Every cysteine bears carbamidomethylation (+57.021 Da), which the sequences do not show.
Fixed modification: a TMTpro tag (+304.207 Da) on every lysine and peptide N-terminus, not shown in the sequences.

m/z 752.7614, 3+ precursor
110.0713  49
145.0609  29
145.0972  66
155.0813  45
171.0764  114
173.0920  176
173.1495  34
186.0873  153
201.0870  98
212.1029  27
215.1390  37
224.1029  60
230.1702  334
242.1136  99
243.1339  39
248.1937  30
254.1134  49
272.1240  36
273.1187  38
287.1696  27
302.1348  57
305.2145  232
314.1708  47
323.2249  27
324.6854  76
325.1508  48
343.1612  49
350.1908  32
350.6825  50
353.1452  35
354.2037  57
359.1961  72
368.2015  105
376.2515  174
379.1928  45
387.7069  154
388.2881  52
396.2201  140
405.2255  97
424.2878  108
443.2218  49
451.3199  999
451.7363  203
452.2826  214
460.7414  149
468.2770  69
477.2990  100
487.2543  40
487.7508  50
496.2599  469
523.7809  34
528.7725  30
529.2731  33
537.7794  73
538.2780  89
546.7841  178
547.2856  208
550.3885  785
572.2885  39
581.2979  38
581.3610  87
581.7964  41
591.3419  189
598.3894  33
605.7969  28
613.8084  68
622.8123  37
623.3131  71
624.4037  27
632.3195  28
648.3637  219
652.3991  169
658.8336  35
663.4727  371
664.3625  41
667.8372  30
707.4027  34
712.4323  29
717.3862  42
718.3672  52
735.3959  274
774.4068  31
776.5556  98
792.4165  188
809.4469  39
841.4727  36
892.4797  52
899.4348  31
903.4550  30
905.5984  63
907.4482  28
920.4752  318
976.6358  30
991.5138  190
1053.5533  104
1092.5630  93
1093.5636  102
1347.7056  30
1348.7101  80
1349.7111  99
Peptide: ATNGSGQATSTAELLVK
Match probability: 0.99
Calculated monoisotopic mass: 2255.2618 Da | Mass error: +0.2 ppm | Share of listed intensity explained: 51% | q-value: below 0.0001 | Source protein: Titin (TTN, Q8WZ42) | Protein positions: 82-98 | Protein's organism: Homo sapiens
What each peak is:
451.3199  y1 +K
550.3885  y2 +V
663.4727  y3 +L
776.5556  y4 +L
905.5984  y5 +E
976.6358  y6 +A
376.2515  b1 +A
477.2990  b2 +T
591.3419  b3 +N
648.3637  b4 +G
735.3959  b5 +S
792.4165  b6 +G
920.4752  b7 +Q
991.5138  b8 +A
1092.5630  b9 +T
717.3862  b5-H2O
718.3672  b5-NH3
774.4068  b6-H2O
903.4550  b7-NH3
707.4027  a5
892.4797  a7
145.0609  internal-GS
145.0972  internal-AT-CO
155.0813  internal-AT-H2O
173.0920  internal-AT
186.0873  internal-GQ
201.0870  internal-AE
215.1390  internal-EL-CO
243.1339  internal-EL
273.1187  internal-TNG
302.1348  internal-TAE
314.1708  internal-AEL
305.2145  cleaved tag
1093.5636  b9+i

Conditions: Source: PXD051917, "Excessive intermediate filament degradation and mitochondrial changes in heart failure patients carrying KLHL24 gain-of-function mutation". The biological material was derived from Homo sapiens. The study asks how a gain-of-function mutation in the ubiquitin ligase adaptor KLHL24 causes heart failure. It compares patient-derived induced pluripotent stem cell cardiomyocytes carrying the mutation with gene-repaired isogenic controls by TMT proteomics, and patient left ventricle tissue with control tissue by label-free proteomics. The peptides come from proteins digested with trypsin. Fragment spectra were generated by HCD and measured on Orbitrap Exploris 480.